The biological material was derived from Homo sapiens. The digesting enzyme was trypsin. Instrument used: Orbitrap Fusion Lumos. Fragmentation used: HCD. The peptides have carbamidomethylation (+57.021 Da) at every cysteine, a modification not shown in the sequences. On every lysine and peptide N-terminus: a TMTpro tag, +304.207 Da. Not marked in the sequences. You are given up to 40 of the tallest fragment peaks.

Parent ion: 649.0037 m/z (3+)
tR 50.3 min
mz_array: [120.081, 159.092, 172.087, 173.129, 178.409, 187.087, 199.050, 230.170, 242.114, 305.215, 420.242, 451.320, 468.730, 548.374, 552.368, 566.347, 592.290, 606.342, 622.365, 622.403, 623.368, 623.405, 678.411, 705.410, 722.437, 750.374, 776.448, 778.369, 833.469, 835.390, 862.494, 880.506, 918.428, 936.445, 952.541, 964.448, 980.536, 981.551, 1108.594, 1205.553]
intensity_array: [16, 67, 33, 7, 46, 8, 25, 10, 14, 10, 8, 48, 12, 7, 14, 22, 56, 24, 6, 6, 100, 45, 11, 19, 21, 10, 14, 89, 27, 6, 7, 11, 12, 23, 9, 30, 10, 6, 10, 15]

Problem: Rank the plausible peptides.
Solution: DGDWWTGTVGDK
Est. probability: 99%
Also possible: nothing close

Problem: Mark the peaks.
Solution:
451.32,y1
566.35,y2
623.37,y3
722.44,y4
880.51,y6
981.55,y7
420.24,b1
592.29,b3
778.37,b4
964.45,b5
606.34,y3-NH3
705.41,y4-NH3
862.49,y6-H2O
1205.55,b8-H2O
750.37,a4
159.09,imm. W
305.22,intact tag

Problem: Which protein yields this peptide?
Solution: Intersectin-1 (ITSN1, Q15811), residues 1035 to 1046.

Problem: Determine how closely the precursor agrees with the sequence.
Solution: A theoretical m/z of 649.0031 puts the error at +0.9 ppm.

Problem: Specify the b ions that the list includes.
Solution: b1, b3, b4 and b5.